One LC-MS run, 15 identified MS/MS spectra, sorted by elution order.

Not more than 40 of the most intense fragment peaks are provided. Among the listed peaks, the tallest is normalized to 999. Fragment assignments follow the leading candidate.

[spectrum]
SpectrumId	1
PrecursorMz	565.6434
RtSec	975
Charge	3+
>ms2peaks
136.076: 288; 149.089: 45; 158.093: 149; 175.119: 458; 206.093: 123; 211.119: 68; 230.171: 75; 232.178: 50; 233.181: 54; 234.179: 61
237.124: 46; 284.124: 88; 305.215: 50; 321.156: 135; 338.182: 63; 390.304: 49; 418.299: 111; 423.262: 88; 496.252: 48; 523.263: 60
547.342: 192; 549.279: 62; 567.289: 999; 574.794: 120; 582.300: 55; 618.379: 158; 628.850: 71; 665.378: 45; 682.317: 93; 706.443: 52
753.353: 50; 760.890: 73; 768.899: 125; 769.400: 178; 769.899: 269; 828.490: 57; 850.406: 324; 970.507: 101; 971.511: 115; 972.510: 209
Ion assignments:
y1 175.119
y2 338.182
y4 496.252
y5 567.289
y6 682.317
y7 753.353
y8 850.406
y11++ 574.794
b1 418.299
b2 547.342
b3 618.379
b5++ 423.262
b10++ 628.850
y1-NH3 158.093
y2-NH3 321.156
y5-H2O 549.279
b5-NH3 828.490
a1 390.304
internal PAD 284.124
imm(Y) 136.076
tag ion 305.215
Best match: [+304.2071]-LEAARPADAGTYR (prob. 99%)
Mods: a TMTpro tag on the N-terminus | Protein match: Immunoglobulin superfamily member 8 (Igsf8, A0A8I6ANQ3) | Protein positions: 441-453 | Measured neutral mass: 1693.908 Da | Stretches of unproven order: A4-R5

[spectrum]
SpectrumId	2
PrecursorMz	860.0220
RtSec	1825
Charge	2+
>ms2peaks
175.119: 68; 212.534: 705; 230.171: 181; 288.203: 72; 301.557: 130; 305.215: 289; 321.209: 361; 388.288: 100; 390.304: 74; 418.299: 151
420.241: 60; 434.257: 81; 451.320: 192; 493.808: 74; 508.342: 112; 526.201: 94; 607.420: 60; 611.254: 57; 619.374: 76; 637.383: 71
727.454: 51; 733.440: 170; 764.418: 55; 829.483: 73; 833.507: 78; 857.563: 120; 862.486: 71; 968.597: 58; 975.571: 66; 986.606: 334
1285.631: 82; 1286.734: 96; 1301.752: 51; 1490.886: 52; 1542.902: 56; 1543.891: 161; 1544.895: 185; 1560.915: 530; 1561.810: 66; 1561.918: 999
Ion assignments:
y1 451.320
y2 607.420
y4 857.563
y5 986.606
y5++ 493.808
y8 1301.752
b1 418.299
b4 733.440
b5 862.486
b6 975.571
y3-NH3 727.454
y5-H2O 968.597
a1 390.304
tag ion 305.215
Best match: [+304.2071]-LSLDELHRK[+304.2071] (prob. 99%)
Mods: a TMTpro tag on the N-terminus and a TMTpro tag on K9 | Protein match: Sodium/potassium-transporting ATPase subunit alpha-1 (Atp1a1, P06685) | Protein positions: 46-54 | Measured neutral mass: 1718.029 Da | Stretches of unproven order: S2-D4

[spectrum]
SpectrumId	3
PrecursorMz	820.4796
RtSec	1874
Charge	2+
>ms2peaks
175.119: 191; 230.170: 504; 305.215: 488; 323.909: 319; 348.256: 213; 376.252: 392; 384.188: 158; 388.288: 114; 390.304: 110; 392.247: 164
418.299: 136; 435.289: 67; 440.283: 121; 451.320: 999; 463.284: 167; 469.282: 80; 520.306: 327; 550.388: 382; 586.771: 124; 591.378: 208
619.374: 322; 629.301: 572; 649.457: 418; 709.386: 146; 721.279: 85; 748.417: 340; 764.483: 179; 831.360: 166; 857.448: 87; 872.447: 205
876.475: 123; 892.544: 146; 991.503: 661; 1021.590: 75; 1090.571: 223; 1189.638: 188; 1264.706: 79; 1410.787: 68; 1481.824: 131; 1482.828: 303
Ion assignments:
y1 451.320
y2 550.388
y3 649.457
y4 764.483
y6 892.544
y7 1021.590
y10 1264.706
b1 376.252
b2 463.284
b3 520.306
b4 619.374
b5 748.417
b7 876.475
b8 991.503
b9 1090.571
b10 1189.638
a1 348.256
a2 435.289
a4 591.378
tag ion 305.215
Best match: [+304.2071]-ASGVEGADVVK[+304.2071] (prob. 99%)
Mods: a TMTpro tag on the N-terminus and a TMTpro tag on K11 | Protein match: Hexokinase-1 (Hk1, P05708) | Protein positions: 177-187 | Measured neutral mass: 1638.945 Da | Stretches of unproven order: G6-A7

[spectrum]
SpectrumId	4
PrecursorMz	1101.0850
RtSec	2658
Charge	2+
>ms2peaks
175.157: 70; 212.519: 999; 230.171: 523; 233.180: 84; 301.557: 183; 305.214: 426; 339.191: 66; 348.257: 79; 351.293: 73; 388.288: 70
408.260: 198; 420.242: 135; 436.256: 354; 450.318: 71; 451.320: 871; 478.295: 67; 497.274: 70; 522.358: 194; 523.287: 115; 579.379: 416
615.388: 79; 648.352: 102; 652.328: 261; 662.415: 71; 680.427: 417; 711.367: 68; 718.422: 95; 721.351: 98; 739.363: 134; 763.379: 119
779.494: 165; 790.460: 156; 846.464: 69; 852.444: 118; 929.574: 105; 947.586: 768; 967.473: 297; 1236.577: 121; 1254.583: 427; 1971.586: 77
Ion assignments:
y1 451.320
y2 522.358
y3 579.379
y4 680.427
y5 779.494
y7 947.586
b1 436.256
b2 523.287
b3 652.328
b4 739.363
b5 852.444
b6 967.473
b9 1254.583
y4-H2O 662.415
y7-H2O 929.574
b4-H2O 721.351
b9-H2O 1236.577
a1 408.260
a4 711.367
internal PAVTGA 497.274
tag ion 305.214
Best match: [+304.2071]-MSESLDTADPAVTGAK[+304.2071] (prob. 99%)
Mods: a TMTpro tag on the N-terminus and a TMTpro tag on K16 | Protein match: Ras-related protein Rab-3A (Rab3a, P63012) | Protein positions: 187-202 | Measured neutral mass: 2200.155 Da | Stretches of unproven order: T7-D9, P10-A11

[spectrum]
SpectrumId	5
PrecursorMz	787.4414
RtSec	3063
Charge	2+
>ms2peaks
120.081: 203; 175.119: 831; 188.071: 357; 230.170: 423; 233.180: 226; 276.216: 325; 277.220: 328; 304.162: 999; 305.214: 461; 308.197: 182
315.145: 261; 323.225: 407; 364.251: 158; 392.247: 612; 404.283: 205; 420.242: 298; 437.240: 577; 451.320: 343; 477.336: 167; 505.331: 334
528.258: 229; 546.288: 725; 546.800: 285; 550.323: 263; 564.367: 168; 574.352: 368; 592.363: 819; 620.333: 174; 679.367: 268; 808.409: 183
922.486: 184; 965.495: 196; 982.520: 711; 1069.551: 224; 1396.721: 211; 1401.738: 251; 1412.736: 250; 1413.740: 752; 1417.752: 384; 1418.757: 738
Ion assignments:
y1 175.119
y2 304.162
y4 546.288
y8 982.520
y9 1069.551
b1 392.247
b2 505.331
b3 592.363
y8-NH3 965.495
b3-H2O 574.352
a1 364.251
a2 477.336
a3 564.367
internal PPL 308.197
internal PPLE 437.240
internal PPLEL 550.323
internal PPLELE 679.367
tag ion 305.214
Best match: [+304.2071]-SLSPPLELEER (prob. 99%)
Mods: a TMTpro tag on the N-terminus | Protein match: Tuberin (Tsc2, P49816) | Protein positions: 538-548 | Measured neutral mass: 1572.868 Da | Stretches of unproven order: P4-E7, L8-E9

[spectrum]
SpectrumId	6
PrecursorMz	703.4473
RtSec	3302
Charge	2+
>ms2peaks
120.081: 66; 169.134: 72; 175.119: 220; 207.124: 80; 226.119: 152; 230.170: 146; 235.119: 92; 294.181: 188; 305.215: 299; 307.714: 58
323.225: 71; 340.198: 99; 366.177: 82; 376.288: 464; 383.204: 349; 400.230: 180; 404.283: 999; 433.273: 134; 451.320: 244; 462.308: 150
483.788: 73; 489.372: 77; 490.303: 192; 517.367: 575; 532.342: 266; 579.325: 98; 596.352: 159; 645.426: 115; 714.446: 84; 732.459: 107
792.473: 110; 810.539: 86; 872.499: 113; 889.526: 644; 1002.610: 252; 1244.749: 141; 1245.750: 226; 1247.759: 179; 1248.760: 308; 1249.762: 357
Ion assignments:
y1 175.119
y3 400.230
y5 596.352
y7 792.473
y8 889.526
y9 1002.610
b1 404.283
b2 517.367
b5 810.539
y3-NH3 383.204
y5-NH3 579.325
y8-NH3 872.499
a1 376.288
a2 489.372
internal PQ 226.119
internal PPV 294.181
internal PPVPV 490.303
tag ion 305.215
Best match: [+304.2071]-VLPPVPVPQR (prob. 99%)
Mods: a TMTpro tag on the N-terminus | Protein match: alpha-1,2-Mannosidase (Man1a2, D3ZR49) | Protein positions: 155-164 | Measured neutral mass: 1404.880 Da | Stretches of unproven order: P4-V5, P6-V7, P8-Q9

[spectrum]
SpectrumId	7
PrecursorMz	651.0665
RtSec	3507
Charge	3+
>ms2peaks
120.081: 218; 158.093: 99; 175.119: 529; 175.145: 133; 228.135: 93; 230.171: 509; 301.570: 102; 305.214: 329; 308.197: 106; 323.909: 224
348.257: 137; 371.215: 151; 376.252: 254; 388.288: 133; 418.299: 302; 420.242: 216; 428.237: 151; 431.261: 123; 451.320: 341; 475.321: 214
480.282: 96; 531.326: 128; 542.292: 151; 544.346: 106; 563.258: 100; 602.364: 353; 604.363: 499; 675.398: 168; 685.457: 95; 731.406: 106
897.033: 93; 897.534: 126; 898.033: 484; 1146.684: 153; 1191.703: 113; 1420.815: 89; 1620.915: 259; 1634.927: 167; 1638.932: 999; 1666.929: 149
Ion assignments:
y1 175.119
y5 531.326
y6 602.364
y7 731.406
b1 376.252
b2 475.321
b3 604.363
b4 675.398
y1-NH3 158.093
y8-NH3 1146.684
a1 348.257
tag ion 305.214
Best match: [+304.2071]-AVEALK[+304.2071]EAGSIVR (prob. 99%)
Mods: a TMTpro tag on the N-terminus and a TMTpro tag on K6 | Measured neutral mass: 1950.178 Da | Stretches of unproven order: L5-K6, G9-V12

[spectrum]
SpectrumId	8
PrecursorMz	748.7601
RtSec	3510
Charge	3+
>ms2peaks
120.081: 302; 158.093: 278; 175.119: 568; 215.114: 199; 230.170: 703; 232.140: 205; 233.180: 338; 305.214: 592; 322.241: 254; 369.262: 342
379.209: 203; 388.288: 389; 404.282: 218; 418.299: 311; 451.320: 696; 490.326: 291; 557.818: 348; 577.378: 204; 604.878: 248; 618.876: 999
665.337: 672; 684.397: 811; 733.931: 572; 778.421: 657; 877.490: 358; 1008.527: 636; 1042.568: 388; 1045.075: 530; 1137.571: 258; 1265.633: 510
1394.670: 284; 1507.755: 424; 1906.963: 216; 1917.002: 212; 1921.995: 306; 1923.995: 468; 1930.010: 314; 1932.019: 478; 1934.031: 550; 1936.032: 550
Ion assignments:
y1 175.119
y2 232.140
y3 379.209
y6 665.337
y7 778.421
y8 877.490
y9 1008.527
y10 1137.571
y11 1265.633
y12 1394.670
y13 1507.755
b1++ 369.262
b3++ 490.326
b5++ 618.876
b6++ 684.397
b7++ 733.931
y1-NH3 158.093
y2-NH3 215.114
imm(F) 120.081
tag ion 305.214
Best match: [+304.2071]-K[+304.2071]LEQEMVLSQAFGR (prob. 99%)
Mods: a TMTpro tag on the N-terminus and a TMTpro tag on K1 | Protein match: Diacylglycerol lipase-alpha (Dagla, Q5YLM1) | Protein positions: 442-455 | Measured neutral mass: 2243.258 Da | Stretches of unproven order: S9-A11

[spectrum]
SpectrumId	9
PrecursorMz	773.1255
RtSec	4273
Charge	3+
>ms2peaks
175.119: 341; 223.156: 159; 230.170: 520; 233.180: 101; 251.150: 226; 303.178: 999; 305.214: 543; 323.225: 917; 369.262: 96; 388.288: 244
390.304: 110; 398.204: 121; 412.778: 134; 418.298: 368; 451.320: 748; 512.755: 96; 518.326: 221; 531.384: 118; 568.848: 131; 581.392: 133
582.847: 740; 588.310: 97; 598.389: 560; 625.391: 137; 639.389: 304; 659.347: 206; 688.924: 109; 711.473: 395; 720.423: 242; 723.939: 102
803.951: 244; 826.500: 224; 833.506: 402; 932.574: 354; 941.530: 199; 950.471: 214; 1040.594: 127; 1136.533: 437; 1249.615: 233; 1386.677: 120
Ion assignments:
y1 451.320
y2 598.389
y3 711.473
y4 826.500
y5 941.530
y6 1040.594
b1++ 369.262
b2++ 412.778
b4++ 518.326
b5++ 582.847
b6++ 639.389
b7++ 688.924
b9++ 803.951
tag ion 305.214
Best match: [+304.2071]-K[+304.2071]SPNELVDDLFK[+304.2071] (prob. 99%)
Mods: a TMTpro tag on the N-terminus, a TMTpro tag on K1 and a TMTpro tag on K12 | Protein match: NSFL1 cofactor p47 (Nsfl1c, O35987) | Protein positions: 113-124 | Measured neutral mass: 2316.355 Da | Stretches of unproven order: P3-N4

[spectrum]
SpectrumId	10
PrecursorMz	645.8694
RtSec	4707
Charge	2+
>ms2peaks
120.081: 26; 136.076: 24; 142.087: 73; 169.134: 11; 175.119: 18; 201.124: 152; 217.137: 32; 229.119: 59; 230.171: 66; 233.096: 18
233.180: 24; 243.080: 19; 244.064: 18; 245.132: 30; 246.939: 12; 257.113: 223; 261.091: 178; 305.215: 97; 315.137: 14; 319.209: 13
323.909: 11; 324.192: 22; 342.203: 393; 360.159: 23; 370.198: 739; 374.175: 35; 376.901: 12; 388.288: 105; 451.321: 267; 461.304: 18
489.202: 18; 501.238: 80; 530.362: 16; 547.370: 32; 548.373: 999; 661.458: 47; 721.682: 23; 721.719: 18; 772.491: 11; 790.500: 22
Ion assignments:
y1 451.321
y2 548.373
y3 661.458
y4 790.500
b1 142.087
b2 257.113
b3 370.198
b4 501.238
y2-H2O 530.362
y4-H2O 772.491
a2 229.119
a3 342.203
internal IM-CO 217.137
internal ME-CO 233.096
internal ME-H2O 243.080
internal IM 245.132
internal ME 261.091
internal DIM 360.159
internal IME 374.175
internal DIME 489.202
tag ion 305.215
Best match: [+42.0106]-VDIMELPK[+304.2071] (prob. 99%)
Mods: acetylation on the N-terminus and a TMTpro tag on K8 | Protein match: Replication protein A 14 kDa subunit (Rpa3, A6IDX0) | Protein positions: 2-9 | Measured neutral mass: 1289.724 Da | Stretches of unproven order: none

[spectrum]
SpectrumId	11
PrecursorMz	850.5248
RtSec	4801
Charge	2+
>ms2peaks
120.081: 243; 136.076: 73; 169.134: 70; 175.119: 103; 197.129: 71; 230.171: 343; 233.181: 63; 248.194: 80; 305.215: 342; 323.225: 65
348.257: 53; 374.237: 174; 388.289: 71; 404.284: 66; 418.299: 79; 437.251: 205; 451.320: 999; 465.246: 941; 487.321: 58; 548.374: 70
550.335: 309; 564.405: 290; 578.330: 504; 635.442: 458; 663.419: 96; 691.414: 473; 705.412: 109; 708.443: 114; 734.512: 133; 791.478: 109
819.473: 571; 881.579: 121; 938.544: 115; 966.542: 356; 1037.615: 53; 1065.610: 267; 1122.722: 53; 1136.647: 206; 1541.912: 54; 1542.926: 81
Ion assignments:
y1 451.320
y2 564.405
y3 635.442
y4 734.512
y5 881.579
y7 1122.722
b1 465.246
b2 578.330
b3 691.414
b4 819.473
b5 966.542
b6 1065.610
b7 1136.647
a1 437.251
a2 550.335
a3 663.419
a4 791.478
a5 938.544
a6 1037.615
imm(F) 120.081
tag ion 305.215
Best match: [+304.2071]-C[+57.0215]ILQFVAIK[+304.2071] (prob. 99%)
Mods: a TMTpro tag on the N-terminus, carbamidomethylation on C1 and a TMTpro tag on K9 | Protein match: ADP-ribose pyrophosphatase, mitochondrial (Nudt9, Q5XIG0) | Protein positions: 195-203 | Measured neutral mass: 1699.035 Da | Stretches of unproven order: none

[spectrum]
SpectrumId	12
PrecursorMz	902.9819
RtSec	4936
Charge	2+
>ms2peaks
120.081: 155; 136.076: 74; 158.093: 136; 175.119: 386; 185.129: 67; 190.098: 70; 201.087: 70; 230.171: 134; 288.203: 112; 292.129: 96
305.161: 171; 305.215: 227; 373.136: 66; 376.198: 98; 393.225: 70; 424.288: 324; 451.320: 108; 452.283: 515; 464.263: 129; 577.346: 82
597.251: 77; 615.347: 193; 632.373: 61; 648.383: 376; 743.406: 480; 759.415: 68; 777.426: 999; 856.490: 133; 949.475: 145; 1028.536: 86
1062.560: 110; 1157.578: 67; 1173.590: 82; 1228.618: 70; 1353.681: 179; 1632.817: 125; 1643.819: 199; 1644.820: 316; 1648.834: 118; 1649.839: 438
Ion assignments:
y1 175.119
y3 393.225
y4 464.263
y5 577.346
y6 648.383
y7 777.426
y9 949.475
y10 1062.560
y12 1353.681
b1 452.283
b2 615.347
b3 743.406
b4 856.490
b6 1028.536
b7 1157.578
b8 1228.618
y1-NH3 158.093
y2-NH3 305.161
y3-NH3 376.198
y7-H2O 759.415
y11-NH3 1173.590
a1 424.288
internal AL 185.129
internal EA 201.087
internal YQ 292.129
internal GDEA 373.136
imm(F) 120.081
imm(Y) 136.076
tag ion 305.215
Best match: [+304.2071]-FYQLGDEALAAFR (prob. 99%)
Mods: a TMTpro tag on the N-terminus | Protein match: Potassium voltage-gated channel subfamily A member 6 (Kcna6, P17659) | Protein positions: 123-135 | Measured neutral mass: 1803.949 Da | Stretches of unproven order: G5-D6, A11-F12

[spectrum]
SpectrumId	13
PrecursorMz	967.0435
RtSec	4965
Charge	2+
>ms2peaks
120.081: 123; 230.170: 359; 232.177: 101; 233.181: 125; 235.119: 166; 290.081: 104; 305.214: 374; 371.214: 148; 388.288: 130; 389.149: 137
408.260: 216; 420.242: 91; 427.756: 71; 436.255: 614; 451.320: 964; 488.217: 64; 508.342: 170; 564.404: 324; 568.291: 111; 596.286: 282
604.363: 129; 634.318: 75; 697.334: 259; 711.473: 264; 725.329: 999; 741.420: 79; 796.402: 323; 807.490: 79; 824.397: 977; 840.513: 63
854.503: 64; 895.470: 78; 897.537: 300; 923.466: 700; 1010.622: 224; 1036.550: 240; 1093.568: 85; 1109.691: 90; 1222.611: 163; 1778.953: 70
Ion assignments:
y1 451.320
y2 564.404
y3 711.473
y4 840.513
y5 897.537
y6 1010.622
y7 1109.691
b1 436.255
b2 596.286
b3 725.329
b4 824.397
b5 923.466
b6 1036.550
b7 1093.568
b8 1222.611
a1 408.260
a2 568.291
a3 697.334
a4 796.402
a5 895.470
internal C[+57.0215]E 290.081
internal C[+57.0215]EV 389.149
internal C[+57.0215]EVV 488.217
imm(F) 120.081
tag ion 305.214
Best match: [+304.2071]-MC[+57.0215]EVVLGEFLK[+304.2071] (prob. 99%)
Mods: a TMTpro tag on the N-terminus, carbamidomethylation on C2 and a TMTpro tag on K11 | Protein match: Protein VAC14 homolog (Vac14, Q80W92) | Protein positions: 235-245 | Measured neutral mass: 1932.072 Da | Stretches of unproven order: none

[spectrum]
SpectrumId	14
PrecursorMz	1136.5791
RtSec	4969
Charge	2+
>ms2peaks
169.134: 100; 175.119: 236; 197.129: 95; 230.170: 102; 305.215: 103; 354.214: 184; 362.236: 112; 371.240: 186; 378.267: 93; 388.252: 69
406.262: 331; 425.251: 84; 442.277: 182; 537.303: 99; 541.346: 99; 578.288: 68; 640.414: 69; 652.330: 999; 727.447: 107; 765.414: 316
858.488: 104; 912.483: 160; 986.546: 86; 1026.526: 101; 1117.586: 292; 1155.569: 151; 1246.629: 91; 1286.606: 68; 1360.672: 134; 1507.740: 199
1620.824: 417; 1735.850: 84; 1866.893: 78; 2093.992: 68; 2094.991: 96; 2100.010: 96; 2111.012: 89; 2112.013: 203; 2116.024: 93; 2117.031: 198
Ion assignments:
y1 175.119
y3 371.240
y4 442.277
y5 541.346
y6 640.414
y7 727.447
y8 858.488
y9 986.546
y10 1117.586
y11 1246.629
y12 1360.672
y13 1507.740
y14 1620.824
y15 1735.850
y16 1866.893
b1 406.262
b2 537.303
b3 652.330
b4 765.414
b5 912.483
b6 1026.526
b7 1155.569
b8 1286.606
y3-NH3 354.214
y4-NH3 425.251
a1 378.267
internal PV-CO 169.134
internal PV 197.129
tag ion 305.215
Best match: [+304.2071]-TMDIFNEMQMSVVAPVR (prob. 99%)
Mods: a TMTpro tag on the N-terminus | Protein match: Reticulon-4 (Rtn4, Q9JK11) | Protein positions: 347-363 | Measured neutral mass: 2271.144 Da | Stretches of unproven order: P15-V16

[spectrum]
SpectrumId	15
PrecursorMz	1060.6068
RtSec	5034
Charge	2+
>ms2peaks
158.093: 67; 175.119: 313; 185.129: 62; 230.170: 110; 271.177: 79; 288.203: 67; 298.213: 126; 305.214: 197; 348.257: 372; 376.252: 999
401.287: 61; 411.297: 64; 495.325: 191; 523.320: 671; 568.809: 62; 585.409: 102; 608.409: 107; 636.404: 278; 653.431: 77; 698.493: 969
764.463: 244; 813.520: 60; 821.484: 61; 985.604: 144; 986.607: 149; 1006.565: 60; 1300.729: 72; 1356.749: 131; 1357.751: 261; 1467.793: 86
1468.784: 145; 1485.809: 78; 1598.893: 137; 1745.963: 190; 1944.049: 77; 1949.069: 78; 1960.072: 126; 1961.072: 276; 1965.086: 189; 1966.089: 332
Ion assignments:
y1 175.119
y2 288.203
y3 401.287
y5 585.409
y6 698.493
y7 813.520
y9 985.604
y13 1356.749
b1 376.252
b2 523.320
b3 636.404
b4 764.463
b5 821.484
b7 1006.565
y1-NH3 158.093
y2-NH3 271.177
y14-NH3 1467.793
a1 348.257
a2 495.325
a3 608.409
internal IA 185.129
internal IAL 298.213
internal IALL 411.297
tag ion 305.214
y9 isotope 986.607
y14-NH3 isotope 1468.784
Best match: [+304.2071]-AFLQGGQEATDIALLLR (prob. 99%)
Mods: a TMTpro tag on the N-terminus | Measured neutral mass: 2119.199 Da | Stretches of unproven order: G6-Q7, A9-T10, A13-L14

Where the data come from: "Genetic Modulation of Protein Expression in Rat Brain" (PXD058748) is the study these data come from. Sample organism: Rattus norvegicus. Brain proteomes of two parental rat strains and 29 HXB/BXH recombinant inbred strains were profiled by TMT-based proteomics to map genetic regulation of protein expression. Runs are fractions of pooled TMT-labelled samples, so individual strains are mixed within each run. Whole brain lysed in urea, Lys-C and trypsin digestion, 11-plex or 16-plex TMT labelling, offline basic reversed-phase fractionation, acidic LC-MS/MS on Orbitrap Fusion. Digestion was done with trypsin. MS/MS on Orbitrap Fusion, fragmentation by HCD.